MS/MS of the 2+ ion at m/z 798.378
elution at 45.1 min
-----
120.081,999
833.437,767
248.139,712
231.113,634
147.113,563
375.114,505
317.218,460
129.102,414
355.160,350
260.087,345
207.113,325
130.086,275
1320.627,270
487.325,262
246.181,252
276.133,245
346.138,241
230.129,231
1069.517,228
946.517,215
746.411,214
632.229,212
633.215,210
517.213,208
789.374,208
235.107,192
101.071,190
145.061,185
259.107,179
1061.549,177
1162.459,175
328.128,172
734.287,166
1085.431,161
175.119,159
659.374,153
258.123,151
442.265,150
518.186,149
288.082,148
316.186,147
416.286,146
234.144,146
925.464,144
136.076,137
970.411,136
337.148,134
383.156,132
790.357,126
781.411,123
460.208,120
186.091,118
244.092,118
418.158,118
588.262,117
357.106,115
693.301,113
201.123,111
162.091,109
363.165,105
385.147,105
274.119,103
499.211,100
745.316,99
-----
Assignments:
| m/z | ion |
|---|---|
| 101.071 | a1 |
| 120.081 | Imm-F |
| 129.102 | y1-H2O |
| 130.086 | y1-NH3 |
| 145.061 | internal SG |
| 147.113 | y1 |
| 201.123 | internal IS |
| 207.113 | internal FS-CO |
| 235.107 | internal FS |
| 244.092 | internal GDA |
| 246.181 | y2 |
| 248.139 | a2 |
| 258.123 | b2-H2O |
| 259.107 | b2-NH3 |
| 260.087 | internal SGD |
| 276.133 | b2 |
| 288.082 | internal GDD |
| 317.218 | y3 |
| 346.138 | b3-NH3 |
| 363.165 | b3 |
| 375.114 | internal SGDD |
| 416.286 | y4 |
| 487.325 | y5 |
| 518.186 | b5-NH3 |
| 632.229 | b6-H2O |
| 633.215 | b6-NH3 |
| 659.374 | y7 |
| 745.316 | b7-H2O |
| 746.411 | y8 |
| 789.374 | precursor-H2O²⁺ |
| 833.437 | y9 |
| 946.517 | y10 |
| 1061.549 | y11 |
| 1162.459 | b12-H2O |
| 1320.627 | y14 |
Likeliest peptide: QFSGDDISSGDAVAVK
Certainty: 0.99
Molecular formula: C67H106N18O27
Theoretical neutral mass: 1594.7475 Da
Bond coverage: 12 of 15
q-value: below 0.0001
Order not fixed by the main ion series: Q1-F2, G4-D5, G10-D11

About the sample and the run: The origin of the sample is Drosophila melanogaster. Digest: trypsin. Instrument: Q Exactive (fragmentation by HCD).